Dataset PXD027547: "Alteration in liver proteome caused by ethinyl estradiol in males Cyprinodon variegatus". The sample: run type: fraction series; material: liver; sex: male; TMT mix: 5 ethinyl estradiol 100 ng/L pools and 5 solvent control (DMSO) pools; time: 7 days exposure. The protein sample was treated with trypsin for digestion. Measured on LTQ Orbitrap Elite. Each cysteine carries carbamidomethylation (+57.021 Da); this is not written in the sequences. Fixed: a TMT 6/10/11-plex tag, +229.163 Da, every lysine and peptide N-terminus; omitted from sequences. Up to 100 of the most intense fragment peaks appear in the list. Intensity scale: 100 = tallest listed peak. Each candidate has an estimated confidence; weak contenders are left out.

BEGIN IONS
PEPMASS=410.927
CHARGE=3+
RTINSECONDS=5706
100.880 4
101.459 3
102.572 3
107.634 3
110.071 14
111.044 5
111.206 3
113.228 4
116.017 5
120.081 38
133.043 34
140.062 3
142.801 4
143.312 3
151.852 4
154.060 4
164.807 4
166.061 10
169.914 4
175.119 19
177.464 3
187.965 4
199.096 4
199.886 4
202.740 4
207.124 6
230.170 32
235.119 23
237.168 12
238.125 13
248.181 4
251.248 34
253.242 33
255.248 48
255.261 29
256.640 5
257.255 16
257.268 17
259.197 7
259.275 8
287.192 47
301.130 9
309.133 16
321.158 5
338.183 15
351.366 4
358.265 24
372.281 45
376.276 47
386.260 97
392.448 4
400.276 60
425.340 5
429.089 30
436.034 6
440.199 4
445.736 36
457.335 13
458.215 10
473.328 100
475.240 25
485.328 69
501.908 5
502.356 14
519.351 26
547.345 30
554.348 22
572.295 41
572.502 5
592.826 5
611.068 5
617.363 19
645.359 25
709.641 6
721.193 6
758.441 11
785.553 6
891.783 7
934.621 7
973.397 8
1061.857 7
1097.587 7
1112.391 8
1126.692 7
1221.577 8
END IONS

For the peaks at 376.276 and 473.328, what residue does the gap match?
The step is 97.052; proline (P) has residue mass 97.053 and matches it.

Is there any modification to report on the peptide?
No.

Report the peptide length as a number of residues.
Residue count: 7.

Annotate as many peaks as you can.
y1 +K	376.276
y2 +P	473.328
y2 2+	237.168
b1 +G	287.192
b2 +V	386.260
b3 +V	485.328
b4 +C	645.359
b5 +I	758.441
a1	259.197
a2	358.265
a3	457.335
a4	617.363
imm C(cam)	133.043
tag ion	230.170

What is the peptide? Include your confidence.
GVVCIPK
Reliability: 0.98

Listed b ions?
b1, b2, b3, b4 and b5.

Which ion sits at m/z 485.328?
At m/z 485.328: b3, corresponding to the first 3 residues (GVV), charge 1+.